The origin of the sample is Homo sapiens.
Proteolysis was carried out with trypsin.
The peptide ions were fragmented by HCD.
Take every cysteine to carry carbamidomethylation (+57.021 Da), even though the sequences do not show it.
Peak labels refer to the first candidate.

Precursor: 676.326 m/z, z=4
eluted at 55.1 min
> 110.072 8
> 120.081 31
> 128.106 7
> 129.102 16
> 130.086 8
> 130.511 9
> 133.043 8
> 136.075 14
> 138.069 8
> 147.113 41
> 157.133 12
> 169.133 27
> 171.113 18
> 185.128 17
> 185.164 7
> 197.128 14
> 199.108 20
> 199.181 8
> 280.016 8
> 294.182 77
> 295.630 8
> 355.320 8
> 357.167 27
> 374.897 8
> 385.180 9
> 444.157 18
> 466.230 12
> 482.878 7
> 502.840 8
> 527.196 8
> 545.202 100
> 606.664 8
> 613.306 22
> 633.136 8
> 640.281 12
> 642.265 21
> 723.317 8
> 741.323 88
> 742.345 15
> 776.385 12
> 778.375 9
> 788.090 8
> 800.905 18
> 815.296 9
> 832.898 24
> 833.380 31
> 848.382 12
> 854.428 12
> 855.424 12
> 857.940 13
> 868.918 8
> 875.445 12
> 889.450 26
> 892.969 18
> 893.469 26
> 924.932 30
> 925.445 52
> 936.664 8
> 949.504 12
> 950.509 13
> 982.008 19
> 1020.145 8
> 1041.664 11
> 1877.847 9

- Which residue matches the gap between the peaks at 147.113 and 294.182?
  gap=147.069; residue=phenylalanine (F); residue mass=147.068

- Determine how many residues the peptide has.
  Residues: 23.

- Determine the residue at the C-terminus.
  The residue is lysine (K).

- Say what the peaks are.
  147.113 is y1+, 294.182 is y2+, 466.230 is y4+, 613.306 is y5+, 924.932 is y15++, 199.108 is b2+, 545.202 is b5+, 642.265 is b6+, 741.323 is b7+, 925.445 is b9+, 129.102 is y1-H2O+, 130.086 is y1-NH3+, 527.196 is b5-H2O+, 723.317 is b7-H2O+, 171.113 is a2+, 157.133 is internal IA-CO, 169.133 is internal PV-CO, 185.128 is internal IA, 197.128 is internal PV, 444.157 is internal PADC, 640.281 is internal PADCPV, 110.072 is imm H, 120.081 is imm F, 133.043 is imm C(cam), 136.075 is imm Y

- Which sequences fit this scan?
  - TPADCPVIAIDSFRHM[Oxidation]YVFGDFK, 0.99

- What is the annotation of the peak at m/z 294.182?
  The signal at m/z 294.182 corresponds to y2+, namely the last 2 residues (FK), charge 1+.

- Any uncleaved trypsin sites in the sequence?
  The sequence shows 1: after R14.